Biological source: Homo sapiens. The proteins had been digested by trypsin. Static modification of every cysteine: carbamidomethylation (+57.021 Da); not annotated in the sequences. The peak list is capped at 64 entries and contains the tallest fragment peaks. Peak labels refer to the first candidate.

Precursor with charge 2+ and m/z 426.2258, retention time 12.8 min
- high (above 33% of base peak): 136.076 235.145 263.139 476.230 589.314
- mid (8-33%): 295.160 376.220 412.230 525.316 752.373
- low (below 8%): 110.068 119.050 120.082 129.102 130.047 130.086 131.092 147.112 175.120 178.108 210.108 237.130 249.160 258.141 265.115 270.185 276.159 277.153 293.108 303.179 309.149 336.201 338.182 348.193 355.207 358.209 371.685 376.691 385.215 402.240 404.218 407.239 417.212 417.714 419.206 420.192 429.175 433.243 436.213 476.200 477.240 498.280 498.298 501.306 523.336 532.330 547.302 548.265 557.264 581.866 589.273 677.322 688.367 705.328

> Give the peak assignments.
| m/z | ion |
|---|---|
| 175.120 | y1 +R |
| 419.206 | y3 +PM[Oxidation] |
| 476.230 | y4 +G |
| 589.314 | y5 +L |
| 295.160 | y5++ |
| 752.373 | y6 +Y |
| 376.691 | y6++ |
| 263.139 | b2 +VY |
| 376.220 | b3 +L |
| 433.243 | b4 +G |
| 677.322 | b6 +PM[Oxidation] |
| 355.207 | y3-CH4SO |
| 412.230 | y4-CH4SO |
| 525.316 | y5-CH4SO |
| 358.209 | b3-H2O |
| 235.145 | a2 |
| 417.714 | precursor-NH3++ |
| 249.160 | int YL-CO |
| 277.153 | int YL |
| 136.076 | imm Y |

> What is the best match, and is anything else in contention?
* VYLGPM[Oxidation]R (firm, 98%)

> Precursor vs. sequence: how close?
Theoretical m/z 426.2258; mass error -0.1 ppm.

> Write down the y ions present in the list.
y1, y3, y4, y5 and y6.

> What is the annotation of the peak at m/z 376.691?
The peak at m/z 376.691 is assigned to y6++, which represents the last 6 residues (YLGPMR), charge 2+.